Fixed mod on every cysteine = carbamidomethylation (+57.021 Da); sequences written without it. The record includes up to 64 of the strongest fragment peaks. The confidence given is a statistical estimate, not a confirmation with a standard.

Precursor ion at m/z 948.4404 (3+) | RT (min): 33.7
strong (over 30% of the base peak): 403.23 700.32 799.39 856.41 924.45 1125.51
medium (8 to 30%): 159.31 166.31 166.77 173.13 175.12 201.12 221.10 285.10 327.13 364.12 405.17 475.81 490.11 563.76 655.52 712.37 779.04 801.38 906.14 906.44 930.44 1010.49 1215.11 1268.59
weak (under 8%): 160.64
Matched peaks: 403.23 (y4); 712.37 (y7 +TAH); 924.45 (y9 +PD); 1268.59 (y12 +ACI); 700.32 (b6); 799.39 (b7 +V); 856.41 (b8 +G); 1010.49 (b10 +PG); 1125.51 (b11 +D); 201.12 (y2-NH3); 906.44 (y9-H2O); 327.13 (internal GPGD)
Peptide matches:
#1 N(deam)AIREDVGPGDYSSLACIPDTAHGQAK: very likely, 85%
Mods: deamidation on N1; Theoretical neutral mass: 2842.3192 Da; Error: -7.0 ppm; Matched intensity: 66%; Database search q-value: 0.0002; Species: Flavobacterium johnsoniae

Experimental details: This one is from Flavobacterium johnsoniae UW101. Protein cleavage by trypsin. Acquisition was done on Orbitrap Fusion Lumos.